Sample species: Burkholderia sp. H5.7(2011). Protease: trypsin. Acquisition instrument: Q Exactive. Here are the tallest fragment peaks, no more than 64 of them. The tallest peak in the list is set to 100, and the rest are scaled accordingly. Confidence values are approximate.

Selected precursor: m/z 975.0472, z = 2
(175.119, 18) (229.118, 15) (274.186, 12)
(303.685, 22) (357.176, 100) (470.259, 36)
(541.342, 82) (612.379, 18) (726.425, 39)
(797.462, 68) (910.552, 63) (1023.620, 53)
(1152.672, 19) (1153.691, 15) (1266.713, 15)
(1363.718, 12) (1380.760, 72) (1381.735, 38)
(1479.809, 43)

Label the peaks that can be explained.
y1 +R (175.12) | y2 +V (274.19) | y5 +PGI (541.34) | y6 +A (612.38) | y7 +N (726.43) | y8 +A (797.46) | y9 +L (910.55) | y10 +I (1023.62) | y11 +E (1152.67) | y12 +N (1266.71) | y13 +N (1380.76) | y14 +V (1479.81) | b2 +VE (229.12) | b3 +Q (357.18) | b4 +I (470.26) | y13-17 (1363.72)

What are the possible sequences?
VEQIVNNEILANAPGIVR
Reliability: confident
Not ruled out: none

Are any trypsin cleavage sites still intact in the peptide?
Zero.

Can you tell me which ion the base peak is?
The peak at m/z 357.176 is assigned to b3, which represents the first 3 residues (VEQ), charge 1+.

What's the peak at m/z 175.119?
m/z 175.119 is due to y1, that is, the last residue (R), charge 1+.